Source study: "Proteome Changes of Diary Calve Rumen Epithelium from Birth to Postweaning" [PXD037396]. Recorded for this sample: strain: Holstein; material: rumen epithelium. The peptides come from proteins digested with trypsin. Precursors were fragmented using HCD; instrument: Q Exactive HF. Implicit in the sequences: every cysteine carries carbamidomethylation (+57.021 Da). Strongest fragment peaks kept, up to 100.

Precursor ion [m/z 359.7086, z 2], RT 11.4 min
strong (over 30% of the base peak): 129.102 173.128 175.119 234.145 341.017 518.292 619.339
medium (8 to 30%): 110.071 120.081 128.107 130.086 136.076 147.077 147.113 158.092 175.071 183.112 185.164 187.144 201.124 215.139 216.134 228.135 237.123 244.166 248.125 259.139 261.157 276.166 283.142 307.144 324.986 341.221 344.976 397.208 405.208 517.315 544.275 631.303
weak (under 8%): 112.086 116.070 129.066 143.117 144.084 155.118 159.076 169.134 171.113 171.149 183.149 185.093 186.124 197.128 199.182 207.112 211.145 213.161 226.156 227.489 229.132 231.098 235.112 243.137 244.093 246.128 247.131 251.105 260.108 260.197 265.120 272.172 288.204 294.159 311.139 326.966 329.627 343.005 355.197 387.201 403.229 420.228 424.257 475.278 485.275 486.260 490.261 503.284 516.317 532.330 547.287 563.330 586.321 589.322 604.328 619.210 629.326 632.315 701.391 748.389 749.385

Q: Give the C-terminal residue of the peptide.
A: Lysine [K].

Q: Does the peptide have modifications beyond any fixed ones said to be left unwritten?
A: None.

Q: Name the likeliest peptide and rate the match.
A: VTLGNSK
Confidence: probable, 95%

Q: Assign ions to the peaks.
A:
| m/z | ion |
|---|---|
| 129.102 | y1-H2O |
| 130.086 | y1-NH3 |
| 147.113 | y1 |
| 173.128 | a2 |
| 183.112 | b2-H2O |
| 201.124 | b2 |
| 216.134 | y2-H2O |
| 234.145 | y2 |
| 387.201 | y4-H2O |
| 405.208 | y4 |
| 485.275 | b5 |
| 518.292 | y5 |
| 619.339 | y6 |

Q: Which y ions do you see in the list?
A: y1, y2, y4, y5 and y6.

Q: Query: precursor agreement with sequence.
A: The error is +0.8 ppm relative to the theoretical m/z of 359.7083.

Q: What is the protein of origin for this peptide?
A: ADP-ribosylation factor-like protein 4A (ARL4A, Q3T0M9), residues 61 to 67.

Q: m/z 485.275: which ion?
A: Peak at m/z 485.275, assigned b5: the first 5 residues (VTLGN), charge 1+.